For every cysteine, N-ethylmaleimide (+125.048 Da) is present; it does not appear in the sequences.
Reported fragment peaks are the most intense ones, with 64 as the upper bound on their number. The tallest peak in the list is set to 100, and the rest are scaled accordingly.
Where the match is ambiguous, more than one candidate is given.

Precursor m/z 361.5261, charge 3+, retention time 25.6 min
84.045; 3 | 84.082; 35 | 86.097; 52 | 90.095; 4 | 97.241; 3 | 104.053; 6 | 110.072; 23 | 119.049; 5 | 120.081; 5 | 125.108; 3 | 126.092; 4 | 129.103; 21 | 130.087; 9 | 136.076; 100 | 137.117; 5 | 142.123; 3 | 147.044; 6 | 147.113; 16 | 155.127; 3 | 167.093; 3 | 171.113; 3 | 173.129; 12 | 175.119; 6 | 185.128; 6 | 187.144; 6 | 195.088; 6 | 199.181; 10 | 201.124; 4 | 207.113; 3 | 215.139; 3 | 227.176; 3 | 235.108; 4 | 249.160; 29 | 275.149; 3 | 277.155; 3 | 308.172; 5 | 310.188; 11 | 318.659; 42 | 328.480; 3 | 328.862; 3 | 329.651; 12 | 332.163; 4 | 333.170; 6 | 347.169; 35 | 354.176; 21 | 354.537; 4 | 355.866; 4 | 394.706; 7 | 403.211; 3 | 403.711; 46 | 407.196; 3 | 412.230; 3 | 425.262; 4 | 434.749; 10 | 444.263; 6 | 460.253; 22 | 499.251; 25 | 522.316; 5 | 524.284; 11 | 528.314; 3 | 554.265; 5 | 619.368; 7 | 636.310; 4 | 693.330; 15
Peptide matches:
* YLLGHGQER[+10.0083] (prob. 0.99)
Modifications: a heavy SILAC label on R9
Molecular formula: C41[13C]6H73N11[15N]4O14
Monoisotopic mass: 1081.5544 Da
Intensity explained: 60%
Backbone bonds with an ion: 6 of 8
Protein match: Phosphatidylinositol glycan anchor biosynthesis class T (PIG-T, Q9W3G0)
Taxon: Drosophila melanogaster
Precursor neutral mass: 1081.556 Da
Order taken from the database: G6-E8
Annotated peaks: E-H2O immonium 84.045, L/I immonium 86.097, H immonium 110.072, Y immonium 136.076, int. GH-CO 167.093, int. LG 171.113, y1 185.128, int. GH 195.088, int. LL-CO 199.181, int. LL 227.176, a2 249.160, b2 277.155, int. LGH 308.172, y5 2+ 318.659, y6 2+ 347.169, y7-H2O 2+ 394.706, y7 2+ 403.711, y8 2+ 460.253, y4 499.251, y5 636.310, y6 693.330

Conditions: In terms of species, the sample is from Drosophila melanogaster. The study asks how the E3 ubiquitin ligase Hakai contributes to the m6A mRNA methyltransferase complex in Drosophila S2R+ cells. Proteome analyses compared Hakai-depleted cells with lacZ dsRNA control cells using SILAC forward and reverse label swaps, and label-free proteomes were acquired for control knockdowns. Experimental condition: strain: S2R+; material: cells; silac mix: Hakai knockdown (heavy) vs lacZ control knockdown (light), forward. The peptides come from proteins digested with trypsin. Instrument: Q Exactive Plus (fragmentation by HCD).